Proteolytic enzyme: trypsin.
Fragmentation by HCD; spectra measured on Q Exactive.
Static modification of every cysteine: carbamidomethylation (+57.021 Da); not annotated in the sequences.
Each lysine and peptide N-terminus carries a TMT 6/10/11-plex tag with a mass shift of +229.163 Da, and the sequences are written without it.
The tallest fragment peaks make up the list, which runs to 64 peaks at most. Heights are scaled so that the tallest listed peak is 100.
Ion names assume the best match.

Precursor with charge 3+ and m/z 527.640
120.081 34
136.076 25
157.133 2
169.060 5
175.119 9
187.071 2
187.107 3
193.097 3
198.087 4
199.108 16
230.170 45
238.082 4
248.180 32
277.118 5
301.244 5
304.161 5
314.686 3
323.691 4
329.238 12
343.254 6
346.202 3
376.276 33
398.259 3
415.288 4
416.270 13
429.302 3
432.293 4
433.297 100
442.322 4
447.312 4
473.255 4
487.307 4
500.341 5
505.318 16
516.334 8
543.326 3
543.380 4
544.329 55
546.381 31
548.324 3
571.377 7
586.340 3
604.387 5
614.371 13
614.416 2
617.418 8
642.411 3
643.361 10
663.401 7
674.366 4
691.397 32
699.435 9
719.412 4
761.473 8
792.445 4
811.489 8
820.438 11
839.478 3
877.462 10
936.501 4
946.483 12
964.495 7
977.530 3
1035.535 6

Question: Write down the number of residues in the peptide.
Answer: 11 residues in total.

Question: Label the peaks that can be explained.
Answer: {"y1 +K": 376.276, "y2 +G": 433.297, "y3 +L": 546.381, "y4 +A": 617.418, "y6 +GS": 761.473, "b1 +V": 329.238, "b2 +S": 416.270, "b3 +Q": 544.329, "b4 +F": 691.397, "b5 +E": 820.438, "b6 +G": 877.462, "b7 +S": 964.495, "b8 +A": 1035.535, "y2-H2O": 415.288, "b2-H2O": 398.259, "b4-NH3": 674.366, "b7-H2O": 946.483, "a1": 301.244, "a3": 516.334, "a4": 663.401, "a5": 792.445, "a7": 936.501, "internal EG-H2O": 169.060, "internal EG": 187.071, "internal FE": 277.118, "immonium F": 120.081, "intact tag": 230.170}

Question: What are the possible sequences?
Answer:
#1 VSQFEGSALGK (99%)

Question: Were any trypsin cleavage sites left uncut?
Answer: There are none.